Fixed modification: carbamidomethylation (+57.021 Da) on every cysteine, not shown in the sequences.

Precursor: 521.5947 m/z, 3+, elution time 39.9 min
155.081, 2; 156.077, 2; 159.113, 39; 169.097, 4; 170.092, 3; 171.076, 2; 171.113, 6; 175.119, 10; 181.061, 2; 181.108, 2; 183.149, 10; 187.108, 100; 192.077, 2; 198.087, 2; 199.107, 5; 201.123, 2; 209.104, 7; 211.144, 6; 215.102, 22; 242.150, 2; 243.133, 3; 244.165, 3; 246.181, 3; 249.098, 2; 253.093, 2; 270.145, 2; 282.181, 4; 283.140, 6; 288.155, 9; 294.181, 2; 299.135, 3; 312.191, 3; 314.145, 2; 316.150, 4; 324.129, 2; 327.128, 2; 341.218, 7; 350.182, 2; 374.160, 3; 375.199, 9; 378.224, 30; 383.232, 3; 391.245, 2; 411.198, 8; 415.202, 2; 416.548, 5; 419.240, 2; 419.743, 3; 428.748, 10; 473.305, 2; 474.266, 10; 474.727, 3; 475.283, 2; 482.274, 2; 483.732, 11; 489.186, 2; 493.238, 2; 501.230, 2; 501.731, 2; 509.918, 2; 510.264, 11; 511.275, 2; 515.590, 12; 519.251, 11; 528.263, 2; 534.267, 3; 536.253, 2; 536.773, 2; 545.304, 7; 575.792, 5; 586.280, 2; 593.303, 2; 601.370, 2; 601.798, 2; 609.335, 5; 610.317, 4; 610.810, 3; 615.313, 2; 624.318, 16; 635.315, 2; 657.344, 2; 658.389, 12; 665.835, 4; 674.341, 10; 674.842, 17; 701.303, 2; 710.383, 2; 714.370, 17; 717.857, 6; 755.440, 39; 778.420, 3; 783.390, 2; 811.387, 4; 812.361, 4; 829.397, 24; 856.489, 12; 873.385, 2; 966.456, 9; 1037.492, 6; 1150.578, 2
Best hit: QSGAFRENQAVAER
P(correct): 90%
Modifications: none
Elemental formula: C64H103N23O23
Precursor mass error: +1.6 ppm
Matched intensity: 13%
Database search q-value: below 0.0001
Protein match: Large ribosomal subunit assembly factor BipA (typA, Q5LRU3)
Organism: Ruegeria pomeroyi
Precursor neutral mass: 1561.762 Da
Identified fragments: 175.119 = y1, 198.087 = b2-H2O, 327.128 = b4-NH3, 375.199 = y3, 474.266 = y4, 501.230 = b9-NH3^2, 515.590 = parent-H2O^3, 528.263 = y9-NH3^2, 536.253 = b10-H2O^2, 536.773 = y9^2, 545.304 = y5, 586.280 = b11-NH3^2, 601.798 = y10-NH3^2, 610.317 = y10^2, 665.835 = y12-NH3^2, 674.341 = y12^2, 717.857 = y13^2, 873.385 = b8-NH3
Probable co-eluting peptide: SVTPGQQVVK, 2+, precursor 521.80. Ions: 187.108 = b2, 246.181 = y2, 288.155 = b3, 473.305 = y4, 601.370 = y5, 658.389 = y6, 755.440 = y7, 856.489 = y8

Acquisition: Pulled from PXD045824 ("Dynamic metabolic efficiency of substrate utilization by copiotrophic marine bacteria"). Species in the dataset: Alteromonas macleodii and Ruegeria pomeroyi DSS-3. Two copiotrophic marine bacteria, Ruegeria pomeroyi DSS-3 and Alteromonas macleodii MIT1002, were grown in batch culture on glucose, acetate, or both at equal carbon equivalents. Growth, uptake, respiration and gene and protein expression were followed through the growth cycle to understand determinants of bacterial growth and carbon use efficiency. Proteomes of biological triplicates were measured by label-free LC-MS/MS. Experimental condition: strain: DSS-3; material: cells; medium: glucose + acetate. Proteins were cut into peptides with trypsin. Spectra were acquired on Orbitrap Fusion.